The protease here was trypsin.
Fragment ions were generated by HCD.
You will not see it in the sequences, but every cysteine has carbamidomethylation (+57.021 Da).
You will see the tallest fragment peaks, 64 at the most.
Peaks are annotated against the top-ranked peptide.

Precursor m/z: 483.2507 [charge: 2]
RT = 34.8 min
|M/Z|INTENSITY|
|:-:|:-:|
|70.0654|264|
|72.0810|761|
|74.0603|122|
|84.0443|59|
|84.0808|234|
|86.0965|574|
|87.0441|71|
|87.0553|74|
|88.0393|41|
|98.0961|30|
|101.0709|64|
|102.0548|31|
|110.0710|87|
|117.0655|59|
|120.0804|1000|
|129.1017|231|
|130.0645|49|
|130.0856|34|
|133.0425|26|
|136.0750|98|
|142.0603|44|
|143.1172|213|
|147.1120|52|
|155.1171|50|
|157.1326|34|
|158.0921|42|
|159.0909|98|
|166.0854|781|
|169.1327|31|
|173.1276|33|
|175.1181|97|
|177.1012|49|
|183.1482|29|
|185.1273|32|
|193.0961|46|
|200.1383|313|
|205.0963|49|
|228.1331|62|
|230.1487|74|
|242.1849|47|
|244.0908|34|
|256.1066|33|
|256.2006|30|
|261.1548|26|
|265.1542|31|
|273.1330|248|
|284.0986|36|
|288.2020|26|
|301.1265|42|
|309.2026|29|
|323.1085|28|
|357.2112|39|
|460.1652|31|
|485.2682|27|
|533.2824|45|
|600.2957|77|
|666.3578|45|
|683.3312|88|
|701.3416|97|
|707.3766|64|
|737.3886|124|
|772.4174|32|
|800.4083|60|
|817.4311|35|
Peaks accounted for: 166.0854: y1; 265.1542: y2; 242.1849: b2; 357.2112: b3; 485.2682: b4; 600.2957: b5; 701.3416: b6; 800.4083: b7; 683.3312: b6-H2O; 772.4174: a7; 244.0908: int DQ; 460.1652: int DQDT; 72.0810: immonium V; 74.0603: immonium T; 84.0443: immonium Q-NH3; 84.0808: immonium K-NH3; 86.0965: immonium L/I; 88.0393: immonium D; 101.0709: immonium Q; 120.0804: immonium F
Peptide: KLDQDTVF
Conf.: 0.98
Mods: none
Mass error: +0.3 ppm
Explained intensity: 57%
Backbone bonds with an ion: 6 of 7
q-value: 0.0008
Precursor neutral mass: 964.487 Da
Stretches of unproven order: K1-L2